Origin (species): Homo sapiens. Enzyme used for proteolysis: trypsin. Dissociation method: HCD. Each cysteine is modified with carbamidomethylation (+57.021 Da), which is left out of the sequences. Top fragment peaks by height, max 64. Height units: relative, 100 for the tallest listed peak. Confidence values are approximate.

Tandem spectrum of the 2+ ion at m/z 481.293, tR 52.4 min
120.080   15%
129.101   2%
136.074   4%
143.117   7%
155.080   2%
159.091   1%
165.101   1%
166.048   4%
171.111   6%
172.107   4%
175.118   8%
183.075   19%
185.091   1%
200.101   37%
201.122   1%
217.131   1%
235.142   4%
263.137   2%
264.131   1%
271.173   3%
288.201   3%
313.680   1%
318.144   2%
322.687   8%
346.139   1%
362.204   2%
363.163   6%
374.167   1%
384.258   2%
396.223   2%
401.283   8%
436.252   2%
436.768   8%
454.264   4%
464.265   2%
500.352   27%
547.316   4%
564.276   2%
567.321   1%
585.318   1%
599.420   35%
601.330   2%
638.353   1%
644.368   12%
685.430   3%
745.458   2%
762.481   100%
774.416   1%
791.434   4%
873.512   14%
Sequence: AQYVVLLR, confident
Modified residues: none
Monoisotopic mass: 960.5757 Da
Intensity explained: 73%
Protein match: Left-right determination factor 2 (LEFTY2, O00292)
Species: Homo sapiens
Precursor neutral mass: 960.571 Da
Annotated peaks:
y6 762.481
b2 200.101
y5 599.420
y4 500.352
b2-NH3 183.075
y7-NH3 873.512
y3 401.283
y1 175.118
b3 363.163
Y immonium 136.074
internal-YV-CO 235.142
a2 172.107
y2 288.201
y2-NH3 271.173
internal-YVV 362.204
internal-YV 263.137
y6-NH3 745.458
y3-NH3 384.258
b3-NH3 346.139